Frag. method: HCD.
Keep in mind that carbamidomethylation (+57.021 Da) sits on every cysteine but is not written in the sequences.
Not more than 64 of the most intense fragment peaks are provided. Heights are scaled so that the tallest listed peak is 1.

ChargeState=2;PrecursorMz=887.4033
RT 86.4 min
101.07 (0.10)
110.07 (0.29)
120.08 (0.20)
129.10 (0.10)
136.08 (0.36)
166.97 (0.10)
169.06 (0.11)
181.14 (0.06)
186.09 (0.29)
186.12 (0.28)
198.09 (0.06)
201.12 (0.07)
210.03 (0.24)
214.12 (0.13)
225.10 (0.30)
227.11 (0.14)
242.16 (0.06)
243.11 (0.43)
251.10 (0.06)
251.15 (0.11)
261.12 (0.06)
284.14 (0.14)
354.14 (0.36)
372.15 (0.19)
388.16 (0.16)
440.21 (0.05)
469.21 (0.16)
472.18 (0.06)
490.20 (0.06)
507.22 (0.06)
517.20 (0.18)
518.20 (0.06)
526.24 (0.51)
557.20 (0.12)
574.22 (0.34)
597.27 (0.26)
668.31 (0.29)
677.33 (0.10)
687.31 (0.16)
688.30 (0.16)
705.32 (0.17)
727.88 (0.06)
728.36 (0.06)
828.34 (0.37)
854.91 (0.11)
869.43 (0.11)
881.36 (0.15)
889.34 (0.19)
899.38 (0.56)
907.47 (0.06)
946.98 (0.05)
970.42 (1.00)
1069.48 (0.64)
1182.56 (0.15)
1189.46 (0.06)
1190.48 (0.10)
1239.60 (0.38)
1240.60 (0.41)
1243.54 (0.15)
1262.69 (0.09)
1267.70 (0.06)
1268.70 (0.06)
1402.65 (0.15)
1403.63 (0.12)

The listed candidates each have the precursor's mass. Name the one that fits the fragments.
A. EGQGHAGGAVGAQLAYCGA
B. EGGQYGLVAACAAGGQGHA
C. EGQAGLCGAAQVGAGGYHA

The answer is EGGQYGLVAACAAGGQGHA, option B. Count the b and y ions that match: 2 for A, 15 for B and 1 for C.

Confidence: 0.99
Explained peaks: 970.42 y11, 1069.48 y12, 899.38 y10, 526.24 y6, 243.11 int. GGQ, 1240.60 y14 isotope, 1239.60 y14, 828.34 y9, 354.14 b4-H2O, 136.08 Y immonium, 574.22 b6-H2O, 110.07 H immonium, 186.09 int. GQ, 668.31 y8, 597.27 y7, 372.15 b4, 517.20 b5-H2O, 705.32 b7, 469.21 y5, 688.30 b7-NH3, 687.31 b7-H2O, 1182.56 y13, 1402.65 y15, 284.14 y3, 227.11 y2, 169.06 b2-H2O, 101.07 Q immonium, 677.33 a7